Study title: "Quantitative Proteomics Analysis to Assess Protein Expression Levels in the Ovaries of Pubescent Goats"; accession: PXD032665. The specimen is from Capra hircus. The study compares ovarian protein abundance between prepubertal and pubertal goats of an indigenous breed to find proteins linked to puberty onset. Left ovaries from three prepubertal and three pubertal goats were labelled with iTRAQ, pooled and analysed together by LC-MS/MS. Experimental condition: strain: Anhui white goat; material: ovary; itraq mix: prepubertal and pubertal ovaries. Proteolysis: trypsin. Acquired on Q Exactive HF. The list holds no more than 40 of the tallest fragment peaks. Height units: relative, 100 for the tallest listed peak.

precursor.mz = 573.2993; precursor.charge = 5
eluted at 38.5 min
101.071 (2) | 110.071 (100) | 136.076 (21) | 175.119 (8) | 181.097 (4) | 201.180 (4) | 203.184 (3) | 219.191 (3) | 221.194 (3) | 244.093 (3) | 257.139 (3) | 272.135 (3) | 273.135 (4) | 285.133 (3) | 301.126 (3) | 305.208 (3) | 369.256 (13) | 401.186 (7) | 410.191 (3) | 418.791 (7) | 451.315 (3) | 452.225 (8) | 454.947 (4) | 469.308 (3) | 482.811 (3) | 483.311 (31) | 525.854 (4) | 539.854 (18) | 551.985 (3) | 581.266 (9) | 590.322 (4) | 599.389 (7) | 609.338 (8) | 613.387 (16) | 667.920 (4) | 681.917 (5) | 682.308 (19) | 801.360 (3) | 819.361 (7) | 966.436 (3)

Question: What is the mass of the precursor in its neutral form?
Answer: It comes to 2861.460 Da, via (m/z − 1.00728) × 5.

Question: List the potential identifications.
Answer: [iTRAQ8plex]-K[iTRAQ8plex]VELFHYQDGAFHTEYNR
Match confidence: 0.99
Runners-up: none in contention

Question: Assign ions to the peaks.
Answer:
110.071 imm H
483.311 b3 2+
136.076 imm Y
682.308 y5
539.854 b4 2+
613.387 b5 2+
369.256 b1 2+
581.266 y4
609.338 b10 3+
452.225 y3
175.119 y1
819.361 y6
418.791 b2 2+
401.186 y6-H2O 2+
681.917 b6 2+
590.322 b9 3+
454.947 b6 3+
273.135 internal HY-CO
285.133 internal FH
551.985 b8 3+
272.135 y2-NH3
301.126 internal HY
966.436 y7
305.208 cleaved tag
410.191 y6 2+
244.093 internal QD
801.360 y6-H2O
257.139 internal FH-CO
101.071 imm Q